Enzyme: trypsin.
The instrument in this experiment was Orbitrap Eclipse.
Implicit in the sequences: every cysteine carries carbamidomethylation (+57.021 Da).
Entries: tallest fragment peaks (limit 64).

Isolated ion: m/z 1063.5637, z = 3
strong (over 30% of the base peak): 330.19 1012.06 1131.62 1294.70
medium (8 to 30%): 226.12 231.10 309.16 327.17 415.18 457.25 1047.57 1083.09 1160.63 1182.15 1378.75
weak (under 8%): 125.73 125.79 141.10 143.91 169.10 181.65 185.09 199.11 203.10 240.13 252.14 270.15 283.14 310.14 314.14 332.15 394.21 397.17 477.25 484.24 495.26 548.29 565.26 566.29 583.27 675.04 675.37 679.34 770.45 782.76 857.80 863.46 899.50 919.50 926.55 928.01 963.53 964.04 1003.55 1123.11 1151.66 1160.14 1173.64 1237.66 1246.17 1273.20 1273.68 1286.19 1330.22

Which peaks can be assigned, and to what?
770.45 y7 | 926.55 y8 +R | 899.50 y16^2+ | 928.01 y17^2+ +G | 963.53 y18^2+ +A | 1012.06 y19^2+ +P | 1047.57 y20^2+ +A | 1083.09 y21^2+ +A | 1131.62 y22^2+ +P | 1182.15 y23^2+ +T | 1246.17 y24^2+ +Q | 1294.70 y25^2+ +P | 1330.22 y26^2+ +A | 1378.75 y27^2+ +P | 231.10 b2 +TE | 332.15 b3 +T | 1151.66 y10-NH3 | 919.50 y17-NH3^2+ | 1003.55 y19-NH3^2+ | 1123.11 y22-NH3^2+ | 1173.64 y23-NH3^2+ | 1237.66 y24-NH3^2+ | 1286.19 y25-NH3^2+ | 314.14 b3-H2O | 415.18 b4-H2O | 583.27 b6-H2O | 203.10 a2 | 141.10 int. PA-CO | 169.10 int. PA | 199.11 int. TP | 226.12 int. PQ | 240.13 int. PAA | 252.14 int. TPA-H2O | 270.15 int. TPA | 309.16 int. PQT-H2O | 327.17 int. PQT | 394.21 int. PAPQ | 495.26 int. PAPQT | 964.04 y18^2+ isotope

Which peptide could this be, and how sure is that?
TETTPAPQTPAAPAGPAQSFVLERPIQTVGR (0.99)